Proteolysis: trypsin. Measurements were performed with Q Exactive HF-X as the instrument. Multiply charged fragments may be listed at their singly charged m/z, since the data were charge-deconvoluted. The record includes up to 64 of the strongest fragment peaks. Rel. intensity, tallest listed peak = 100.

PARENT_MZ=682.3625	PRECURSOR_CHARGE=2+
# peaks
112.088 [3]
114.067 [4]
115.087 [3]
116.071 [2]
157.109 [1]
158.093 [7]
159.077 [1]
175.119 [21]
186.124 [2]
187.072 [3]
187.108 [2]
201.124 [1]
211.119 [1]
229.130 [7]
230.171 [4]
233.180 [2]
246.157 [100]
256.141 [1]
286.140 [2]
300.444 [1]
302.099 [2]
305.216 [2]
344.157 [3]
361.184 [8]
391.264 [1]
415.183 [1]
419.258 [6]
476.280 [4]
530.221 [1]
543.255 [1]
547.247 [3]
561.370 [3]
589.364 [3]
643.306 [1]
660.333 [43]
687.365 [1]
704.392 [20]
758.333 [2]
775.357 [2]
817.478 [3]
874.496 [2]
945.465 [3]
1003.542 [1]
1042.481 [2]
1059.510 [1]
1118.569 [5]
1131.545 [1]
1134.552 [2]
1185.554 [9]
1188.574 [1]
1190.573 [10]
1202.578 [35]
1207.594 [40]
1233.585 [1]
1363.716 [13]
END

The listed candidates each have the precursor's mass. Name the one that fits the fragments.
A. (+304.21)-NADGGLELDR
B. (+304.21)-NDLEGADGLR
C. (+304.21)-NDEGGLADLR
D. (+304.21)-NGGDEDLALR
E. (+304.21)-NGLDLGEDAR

E = (+304.21)-NGLDLGEDAR. Matches (b and y ions) = 3 for A, 3 for B, 3 for C, 4 for D and 15 for E.

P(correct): 99%
Labelled peaks:
112.088,imm R-NH3
157.109,y1-H2O
158.093,y1-NH3
159.077,int GE-CO
175.119,y1
187.072,int GE
229.130,y2-NH3
246.157,y2
286.140,int GLD
302.099,int GED
305.216,whole tag
344.157,y3-NH3
361.184,y3
391.264,a1
415.183,int DLGE
419.258,b1
476.280,b2
530.221,y5-NH3
547.247,y5
561.370,a3
589.364,b3
643.306,y6-NH3
660.333,y6
687.365,b4-NH3
704.392,b4
758.333,y7-NH3
775.357,y7
817.478,b5
874.496,b6
945.465,y9
1003.542,b7
1118.569,b8
1363.716,p